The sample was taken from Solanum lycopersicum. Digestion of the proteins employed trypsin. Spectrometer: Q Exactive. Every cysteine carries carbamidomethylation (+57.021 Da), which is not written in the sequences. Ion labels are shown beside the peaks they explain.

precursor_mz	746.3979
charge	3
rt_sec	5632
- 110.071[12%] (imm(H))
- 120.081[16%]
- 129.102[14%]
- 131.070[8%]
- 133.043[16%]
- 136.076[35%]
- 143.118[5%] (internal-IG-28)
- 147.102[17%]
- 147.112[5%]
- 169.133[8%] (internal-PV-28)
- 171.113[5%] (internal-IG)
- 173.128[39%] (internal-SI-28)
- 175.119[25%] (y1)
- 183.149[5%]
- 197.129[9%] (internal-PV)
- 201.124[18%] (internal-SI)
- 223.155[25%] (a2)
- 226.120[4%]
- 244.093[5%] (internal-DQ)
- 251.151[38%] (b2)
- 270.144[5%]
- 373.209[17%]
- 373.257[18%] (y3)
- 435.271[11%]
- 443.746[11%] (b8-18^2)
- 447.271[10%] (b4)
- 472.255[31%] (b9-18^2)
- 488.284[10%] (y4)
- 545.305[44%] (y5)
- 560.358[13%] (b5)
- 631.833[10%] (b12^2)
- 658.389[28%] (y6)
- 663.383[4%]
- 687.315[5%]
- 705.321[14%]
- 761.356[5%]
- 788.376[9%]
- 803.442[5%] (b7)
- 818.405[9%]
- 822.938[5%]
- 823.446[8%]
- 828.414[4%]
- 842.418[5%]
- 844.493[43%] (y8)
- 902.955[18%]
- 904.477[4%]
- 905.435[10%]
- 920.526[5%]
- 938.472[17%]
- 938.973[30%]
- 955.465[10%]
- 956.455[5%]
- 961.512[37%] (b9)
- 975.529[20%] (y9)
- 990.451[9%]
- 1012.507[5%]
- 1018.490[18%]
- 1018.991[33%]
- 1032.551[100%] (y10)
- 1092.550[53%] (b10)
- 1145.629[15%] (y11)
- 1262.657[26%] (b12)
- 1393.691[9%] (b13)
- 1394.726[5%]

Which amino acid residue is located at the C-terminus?
Arginine (R).

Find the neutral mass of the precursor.
Take the m/z, subtract 1.00728, multiply what remains by 3, and you get 2236.172 Da.

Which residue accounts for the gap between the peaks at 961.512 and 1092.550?
A residue mass of 131.040, that of methionine (M), matches the observed gap of 131.038.

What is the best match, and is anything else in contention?
HIPVIDQTGMIGMVSIGDVVR (confident, 99%)